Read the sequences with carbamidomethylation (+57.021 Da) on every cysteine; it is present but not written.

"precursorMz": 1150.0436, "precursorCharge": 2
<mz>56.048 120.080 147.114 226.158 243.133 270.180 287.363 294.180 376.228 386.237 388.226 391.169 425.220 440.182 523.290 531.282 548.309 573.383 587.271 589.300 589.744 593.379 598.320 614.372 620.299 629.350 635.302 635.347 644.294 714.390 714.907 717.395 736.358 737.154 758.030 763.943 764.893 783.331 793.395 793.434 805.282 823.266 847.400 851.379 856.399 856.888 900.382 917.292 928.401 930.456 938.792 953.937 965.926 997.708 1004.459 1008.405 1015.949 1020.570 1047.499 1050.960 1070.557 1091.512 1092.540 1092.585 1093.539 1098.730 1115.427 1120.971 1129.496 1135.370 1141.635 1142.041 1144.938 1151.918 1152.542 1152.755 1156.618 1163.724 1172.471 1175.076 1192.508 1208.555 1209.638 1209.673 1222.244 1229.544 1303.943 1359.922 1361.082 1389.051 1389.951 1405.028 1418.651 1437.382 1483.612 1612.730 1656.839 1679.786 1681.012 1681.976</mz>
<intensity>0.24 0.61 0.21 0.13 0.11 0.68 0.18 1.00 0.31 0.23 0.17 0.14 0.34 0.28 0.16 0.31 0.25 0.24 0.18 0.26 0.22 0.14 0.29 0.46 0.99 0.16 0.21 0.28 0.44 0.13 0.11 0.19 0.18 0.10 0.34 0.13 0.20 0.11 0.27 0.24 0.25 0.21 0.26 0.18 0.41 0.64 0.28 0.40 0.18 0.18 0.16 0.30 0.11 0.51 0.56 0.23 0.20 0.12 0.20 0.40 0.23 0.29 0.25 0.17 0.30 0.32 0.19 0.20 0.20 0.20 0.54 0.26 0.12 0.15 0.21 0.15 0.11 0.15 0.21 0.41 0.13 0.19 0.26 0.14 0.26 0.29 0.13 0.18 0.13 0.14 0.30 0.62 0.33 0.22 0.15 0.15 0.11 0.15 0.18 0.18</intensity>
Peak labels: 147.114 is y1 +K, 294.180 is y2 +F, 425.220 is y3 +M, 1679.786 is y13, 965.926 is y15++ +ND[Cation:Na], 1050.960 is y17++ +AV, 270.180 is b3 +VVA, 620.299 is b6 +VND[Cation:Na], 1092.540 is b10, 1612.730 is b14, 1418.651 is y11-NH3, 900.382 is y14-NH3++, 1091.512 is y18-H2O++, 847.400 is b8-NH3, 783.331 is internal PEYMVY, 120.080 is imm(F), 1093.539 is b10 13C
Ranking:
1. VVAVNDPFIDPEYMVYMFK and a sodium ion in place of a proton (+21.982 Da), position not fixed by the fragments (strong)
From protein: Glyceraldehyde-3-phosphate dehydrogenase (GAPDHS, A0A3Q2LU41); Organism: Equus caballus; Neutral mass: 2298.073 Da

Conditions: The sample material stems from Equus caballus. Experimental condition: material: spermatozoa; method: reversed-phase UHPLC, positive ESI, Q-TOF, auto MS/MS, label-free. The proteins were cleaved with trypsin. Which fragmentation method? CID.